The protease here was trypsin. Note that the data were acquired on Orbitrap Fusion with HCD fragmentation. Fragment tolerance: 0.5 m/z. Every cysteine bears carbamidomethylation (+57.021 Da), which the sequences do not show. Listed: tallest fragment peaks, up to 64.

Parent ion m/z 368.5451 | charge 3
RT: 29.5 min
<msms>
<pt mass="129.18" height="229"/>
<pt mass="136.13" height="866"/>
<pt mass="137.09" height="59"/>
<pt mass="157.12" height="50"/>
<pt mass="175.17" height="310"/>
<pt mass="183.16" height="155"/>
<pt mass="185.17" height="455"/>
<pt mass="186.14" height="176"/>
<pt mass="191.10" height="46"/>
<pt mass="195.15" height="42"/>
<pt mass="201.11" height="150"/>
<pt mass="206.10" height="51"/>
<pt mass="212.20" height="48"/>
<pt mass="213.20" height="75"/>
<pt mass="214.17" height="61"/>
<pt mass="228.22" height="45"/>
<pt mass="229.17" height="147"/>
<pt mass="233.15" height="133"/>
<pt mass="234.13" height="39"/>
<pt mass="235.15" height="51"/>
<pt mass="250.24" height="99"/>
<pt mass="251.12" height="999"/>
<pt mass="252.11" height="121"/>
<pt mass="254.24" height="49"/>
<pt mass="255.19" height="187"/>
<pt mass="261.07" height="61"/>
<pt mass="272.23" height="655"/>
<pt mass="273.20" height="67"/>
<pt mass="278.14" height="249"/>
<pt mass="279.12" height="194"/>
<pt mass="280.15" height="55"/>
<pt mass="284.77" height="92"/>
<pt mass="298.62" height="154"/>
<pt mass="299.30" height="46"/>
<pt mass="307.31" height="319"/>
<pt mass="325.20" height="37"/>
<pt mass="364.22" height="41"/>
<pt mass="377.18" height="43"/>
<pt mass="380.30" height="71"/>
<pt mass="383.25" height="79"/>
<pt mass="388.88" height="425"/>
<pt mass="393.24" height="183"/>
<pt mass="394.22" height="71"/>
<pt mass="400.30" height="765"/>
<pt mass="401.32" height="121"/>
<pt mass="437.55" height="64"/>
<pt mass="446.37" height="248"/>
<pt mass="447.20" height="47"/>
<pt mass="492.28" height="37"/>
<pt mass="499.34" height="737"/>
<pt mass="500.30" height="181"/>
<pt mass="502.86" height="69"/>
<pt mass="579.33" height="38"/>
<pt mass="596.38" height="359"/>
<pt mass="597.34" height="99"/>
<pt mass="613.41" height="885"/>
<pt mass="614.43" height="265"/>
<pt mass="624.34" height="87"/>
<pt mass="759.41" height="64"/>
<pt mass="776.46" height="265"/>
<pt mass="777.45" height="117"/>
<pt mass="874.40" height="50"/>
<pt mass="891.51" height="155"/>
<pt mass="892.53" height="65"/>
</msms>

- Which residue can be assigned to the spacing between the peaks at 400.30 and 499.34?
  That is a gap of 99.04, so it matches valine (V) (residue mass 99.07).

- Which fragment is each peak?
  175.17 y1 +R, 272.23 y2 +P, 400.30 y3 +K, 499.34 y4 +V, 250.24 y4 2+, 613.41 y5 +N, 307.31 y5 2+, 776.46 y6 +Y, 388.88 y6 2+, 891.51 y7 +D, 446.37 y7 2+, 502.86 y8 2+ +L, 213.20 b2 +VL, 157.12 y1-H2O, 254.24 y2-H2O, 255.19 y2-NH3, 383.25 y3-NH3, 759.41 y6-NH3, 195.15 b2-H2O, 185.17 a2, 136.13 immonium Y, 401.32 y3 isotope, 500.30 y4 isotope, 614.43 y5 isotope, 777.45 y6 isotope, 892.53 y7 isotope

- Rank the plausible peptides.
  VLDYNVKPR (prob. 99%)

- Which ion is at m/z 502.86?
  m/z 502.86, ion y8 2+, the last 8 residues (LDYNVKPR), charge 2+.

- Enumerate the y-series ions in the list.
  y1, y2, y3, y4, y5, y6, y7 and y8.

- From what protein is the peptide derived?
  Electron transfer flavoprotein subunit beta (HKX05_01790, A0A7Y7UQD4, Sphingomonas sanguinis), residues 10 to 18 (shared; other genes: 10).